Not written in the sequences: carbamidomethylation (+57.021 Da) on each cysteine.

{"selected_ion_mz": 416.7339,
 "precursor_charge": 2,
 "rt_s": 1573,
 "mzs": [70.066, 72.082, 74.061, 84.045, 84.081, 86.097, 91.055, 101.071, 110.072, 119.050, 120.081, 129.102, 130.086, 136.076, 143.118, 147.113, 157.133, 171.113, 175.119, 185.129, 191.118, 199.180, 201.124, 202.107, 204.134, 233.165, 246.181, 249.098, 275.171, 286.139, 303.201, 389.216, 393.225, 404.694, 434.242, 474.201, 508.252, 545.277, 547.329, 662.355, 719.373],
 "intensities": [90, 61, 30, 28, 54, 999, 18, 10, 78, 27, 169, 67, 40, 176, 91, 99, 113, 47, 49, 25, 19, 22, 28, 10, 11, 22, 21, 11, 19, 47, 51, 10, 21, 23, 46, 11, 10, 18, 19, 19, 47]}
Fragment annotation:
- V immonium, 72.082
- K-NH3 immonium, 84.081
- L/I immonium, 86.097
- y1-H2O, 129.102
- y1-NH3, 130.086
- a2, 143.118
- y1, 147.113
- b2, 171.113
- y2, 246.181
- b3, 286.139
- y3, 303.201
- y4, 434.242
- y5, 547.329
- y6, 662.355
- y7, 719.373
Proposed peptide: LGDIMGVK (confidence 99%)
Modifications: none; Error: +1.0 ppm; Cleavages seen: 7 of 7; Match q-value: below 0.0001; From protein: Pre-mRNA-splicing factor ATP-dependent RNA helicase PRP16 (DHX38, Q92620); Observed mass: 831.453 Da; Order taken from the database: none

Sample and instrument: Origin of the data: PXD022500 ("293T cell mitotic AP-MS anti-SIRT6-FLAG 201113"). Sampled organism(s): Homo sapiens. Digestion was done with trypsin. Instrument: Q Exactive HF; fragmentation: HCD.